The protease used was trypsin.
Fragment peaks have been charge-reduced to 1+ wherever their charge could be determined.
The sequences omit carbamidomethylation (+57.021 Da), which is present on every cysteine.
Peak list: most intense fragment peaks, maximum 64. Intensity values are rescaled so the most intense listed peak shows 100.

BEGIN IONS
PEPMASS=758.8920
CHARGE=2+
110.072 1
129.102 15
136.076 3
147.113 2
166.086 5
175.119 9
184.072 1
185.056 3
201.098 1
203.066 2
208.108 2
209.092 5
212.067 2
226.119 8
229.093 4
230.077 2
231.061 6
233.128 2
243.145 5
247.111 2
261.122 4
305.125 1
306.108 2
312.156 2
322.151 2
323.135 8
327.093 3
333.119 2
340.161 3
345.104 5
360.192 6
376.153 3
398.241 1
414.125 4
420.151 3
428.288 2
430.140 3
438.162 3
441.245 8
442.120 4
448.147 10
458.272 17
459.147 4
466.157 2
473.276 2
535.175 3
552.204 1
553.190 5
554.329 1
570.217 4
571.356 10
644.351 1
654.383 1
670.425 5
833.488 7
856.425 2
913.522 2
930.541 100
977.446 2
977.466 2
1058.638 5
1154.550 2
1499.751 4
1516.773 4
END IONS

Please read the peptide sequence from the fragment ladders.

Precursor neutral mass is 1515.769 Da (m/z 758.8920, charge state 2+).

We read the y series from the C-terminus, starting from water plus a proton (19.018):
y1 175.119: +156.101 = R
y(n) 458.272: +283.153 = an open gap
y(n) 571.356: +113.084 = L/I
y(n) 670.425: +99.069 = V
y(n) 833.488: +163.063 = Y
y(n) 930.541: +97.053 = P
y(n) 1058.638: +128.097 = K
End of the y ladder to MH+: 458.14 = an open gap

From the N-terminus, the b series, with one proton (1.007) as its origin:
b2 231.061: +230.054 = possibly D + D
b3 345.104: +114.043 = N
b4 459.147: +114.043 = N

So far the sequence reads <230.054>NNKPYVL<283.153>R, with masses in place of the unread parts. Read L as L or I.

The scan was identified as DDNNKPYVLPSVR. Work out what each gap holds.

- DD: calculated 230.054, observed 230.054
- PSV: calculated 283.153, observed 283.153
Total: 1515.768 Da calculated, 1515.769 Da from the precursor.

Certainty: 99%
Interpreted peaks: y(1) = 175.12 | y(4) = 458.27 | y(5) = 571.36 | y(6) = 670.43 | y(7) = 833.49 | y(8) = 930.54 | y(9) = 1058.64 | b(2) = 231.06 | b(3) = 345.10 | b(4) = 459.15 | y(4)-17 = 441.25 | y(5)-17 = 554.33 | y(8)-17 = 913.52 | b(3)-18 = 327.09 | b(4)-17 = 442.12 | b(5)-17 = 570.22 | a(2) = 203.07 | parent = 1516.77 | int NN-28 = 201.10 | int NN = 229.09 | int DN = 230.08 | int PY-28 = 233.13 | int NK = 243.15 | int PY = 261.12 | int PYV = 360.19 | int PYVL = 473.28 | imm. Y = 136.08